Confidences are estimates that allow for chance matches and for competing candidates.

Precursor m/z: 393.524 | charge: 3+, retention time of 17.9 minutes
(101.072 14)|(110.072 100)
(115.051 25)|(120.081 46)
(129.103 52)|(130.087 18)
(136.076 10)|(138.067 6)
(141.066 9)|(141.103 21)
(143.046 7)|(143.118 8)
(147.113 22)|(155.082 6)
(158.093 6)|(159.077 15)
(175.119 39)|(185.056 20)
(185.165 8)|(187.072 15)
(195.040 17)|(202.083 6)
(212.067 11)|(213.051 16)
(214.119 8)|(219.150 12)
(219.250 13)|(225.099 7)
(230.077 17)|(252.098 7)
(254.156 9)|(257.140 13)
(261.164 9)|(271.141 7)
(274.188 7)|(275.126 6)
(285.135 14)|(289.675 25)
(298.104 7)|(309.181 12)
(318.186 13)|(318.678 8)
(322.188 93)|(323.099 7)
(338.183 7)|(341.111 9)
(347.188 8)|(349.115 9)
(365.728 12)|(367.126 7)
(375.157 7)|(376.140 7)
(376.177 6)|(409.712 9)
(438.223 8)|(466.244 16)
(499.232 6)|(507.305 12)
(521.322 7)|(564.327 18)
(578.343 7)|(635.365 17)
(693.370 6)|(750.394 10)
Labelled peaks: 175.119 y1 +R, 322.188 y2 +F, 564.327 y3 +K(gg), 635.365 y4 +A, 318.186 y4++, 750.394 y5 +D, 230.077 b2 +DN, 158.093 y1-NH3, 466.244 y7-H2O++, 212.067 b2-H2O, 213.051 b2-NH3, 341.111 b3-NH3, 202.083 a2, 101.072 immonium Q, 120.081 immonium F
Best hit: DNQADAK(gg)FR
P(correct): 0.99
Molecular formula: C48H75N17O18; Explained intensity: 34%; Bonds covered: 6 of 8; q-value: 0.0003; Precursor neutral mass: 1177.550 Da; Residues whose order the peaks leave open: D1-N2, Q3-A4

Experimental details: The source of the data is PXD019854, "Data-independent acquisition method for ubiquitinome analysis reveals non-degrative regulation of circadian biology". Species sampled: Homo sapiens. Experimental condition: strain: U2OS; material: cells; treatment: MG132 (proteasome inhibitor); dose: 10 µM; time: 4 h; medium: DMEM with 10% fetal bovine serum; extract: diGly (K-ε-GG) antibody enrichment; fraction: pool P2. Protease: trypsin. Spectra were acquired by HCD fragmentation; the instrument was Q Exactive.